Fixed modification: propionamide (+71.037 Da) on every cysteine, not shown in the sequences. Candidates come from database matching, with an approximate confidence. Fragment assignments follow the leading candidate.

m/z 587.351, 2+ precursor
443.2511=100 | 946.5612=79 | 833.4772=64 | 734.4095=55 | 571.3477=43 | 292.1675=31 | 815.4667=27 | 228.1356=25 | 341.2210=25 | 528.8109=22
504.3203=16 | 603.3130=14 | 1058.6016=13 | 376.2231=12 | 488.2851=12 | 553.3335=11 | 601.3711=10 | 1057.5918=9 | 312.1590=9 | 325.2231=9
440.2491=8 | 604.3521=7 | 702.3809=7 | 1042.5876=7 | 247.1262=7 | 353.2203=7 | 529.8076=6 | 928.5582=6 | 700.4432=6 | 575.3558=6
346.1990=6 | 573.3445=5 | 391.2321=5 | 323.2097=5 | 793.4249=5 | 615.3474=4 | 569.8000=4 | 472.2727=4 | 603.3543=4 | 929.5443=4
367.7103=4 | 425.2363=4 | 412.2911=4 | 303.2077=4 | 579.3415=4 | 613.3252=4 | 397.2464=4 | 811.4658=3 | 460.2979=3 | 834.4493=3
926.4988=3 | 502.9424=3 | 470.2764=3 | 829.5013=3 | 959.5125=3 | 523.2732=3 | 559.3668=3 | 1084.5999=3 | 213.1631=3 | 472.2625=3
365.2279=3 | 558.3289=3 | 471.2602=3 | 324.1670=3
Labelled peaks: 247.13 is y(2) +DL; 346.20 is y(3) +V; 443.25 is y(4) +P; 571.35 is y(5) +K; 734.41 is y(6) +Y; 367.71 is y(6) 2+; 833.48 is y(7) +V; 946.56 is y(8) +I; 228.14 is b(2) +VQ; 341.22 is b(3) +I; 603.35 is b(5) +VY; 1042.59 is b(9); 425.24 is y(4)-H2O; 553.33 is y(5)-H2O; 815.47 is y(7)-H2O; 928.56 is y(8)-H2O; 929.54 is y(8)-NH3; 1057.59 is y(9)-NH3; 528.81 is y(9)-H2O 2+; 323.21 is b(3)-H2O; 811.47 is b(7)-NH3; 575.36 is a(5); 292.17 is int(YK); 312.16 is int(PVD); 325.22 is int(KPV); 376.22 is int(IVY); 391.23 is int(VYK); 440.25 is int(KPVD); 488.29 is int(VYKP); 504.32 is int(IVYK)
Proposed sequence: VQIVYKPVDL
Certainty: almost certain
Also possible: -
Modified residues: none | Molecular formula: C56H92N12O15 | Calculated monoisotopic mass: 1172.6805 Da | Intensity explained: 79% | Bonds covered: 8 of 9 | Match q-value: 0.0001 | Organism: Homo sapiens | Residues whose order the peaks leave open: V1-Q2

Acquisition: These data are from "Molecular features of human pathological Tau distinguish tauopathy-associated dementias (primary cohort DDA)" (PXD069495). Origin (species): Homo sapiens. Cortex homogenised, sarkosyl-insoluble fraction isolated by ultracentrifugation, FASP trypsin digestion with acrylamide alkylation, C18 desalting; nanoElute C18 90 min gradient on timsTOF Pro in DDA-PASEF mode. The sample: material: cerebral cortex; clinical group: Alzheimer disease; extract: sarkosyl-insoluble fraction. The proteins were cleaved with trypsin. Instrument used: timsTOF Pro.